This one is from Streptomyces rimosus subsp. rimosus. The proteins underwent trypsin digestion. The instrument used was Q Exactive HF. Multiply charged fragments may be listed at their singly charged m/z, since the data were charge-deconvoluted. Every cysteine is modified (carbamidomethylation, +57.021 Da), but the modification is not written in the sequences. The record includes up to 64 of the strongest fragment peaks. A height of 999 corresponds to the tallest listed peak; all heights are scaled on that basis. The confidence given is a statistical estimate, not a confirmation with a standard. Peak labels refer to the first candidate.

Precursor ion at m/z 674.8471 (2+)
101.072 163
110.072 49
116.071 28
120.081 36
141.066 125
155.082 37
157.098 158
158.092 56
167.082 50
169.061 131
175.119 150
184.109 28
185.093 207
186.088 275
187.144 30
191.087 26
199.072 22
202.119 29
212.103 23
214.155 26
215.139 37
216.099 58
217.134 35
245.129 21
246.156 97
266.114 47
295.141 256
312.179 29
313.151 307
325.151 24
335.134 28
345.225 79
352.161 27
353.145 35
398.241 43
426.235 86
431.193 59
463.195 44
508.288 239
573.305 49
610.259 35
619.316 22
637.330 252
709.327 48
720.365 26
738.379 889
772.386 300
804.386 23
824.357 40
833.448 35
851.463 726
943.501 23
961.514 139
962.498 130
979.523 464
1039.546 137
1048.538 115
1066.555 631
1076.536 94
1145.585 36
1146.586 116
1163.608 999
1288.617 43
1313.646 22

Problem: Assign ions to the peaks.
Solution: 101.07 imm. Q, 157.10 internal PS-CO, 158.09 a2, 167.08 internal PS-H2O, 169.06 b2-NH3, 175.12 y1, 184.11 internal NP-CO, 185.09 internal PS, 186.09 b2, 187.14 internal LT-CO, 212.10 internal NP, 215.14 internal LT, 216.10 internal SQ, 246.16 y2, 266.11 b3-NH3, 295.14 internal PSQ-H2O, 313.15 internal PSQ, 345.23 y3, 352.16 b4-H2O, 353.15 b4-NH3, 426.24 y7^2, 508.29 y4, 573.31 y10-H2O^2, 619.32 y5-H2O, 637.33 y5, 720.37 y6-H2O, 738.38 y6, 833.45 y7-H2O, 851.46 y7, 961.51 y8-H2O, 962.50 y8-NH3, 979.52 y8, 1048.54 y9-H2O, 1066.56 y9, 1146.59 y10-NH3, 1163.61 y10

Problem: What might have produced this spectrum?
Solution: ANPSQLTEYVAR
Confidence: 0.99

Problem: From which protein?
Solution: Uncharacterized protein (SRIMR7_00095, A0ABY3YRR4), residues 80 to 91.

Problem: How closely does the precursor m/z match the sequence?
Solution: Since the calculated m/z is 674.8464, the error works out to +1.0 ppm.

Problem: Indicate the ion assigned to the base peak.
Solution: m/z 1163.608 is y10: the last 10 residues (PSQLTEYVAR), charge 1+.

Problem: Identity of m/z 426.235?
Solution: Peak m/z 426.235 -> y7^2: the last 7 residues (LTEYVAR), charge 2+.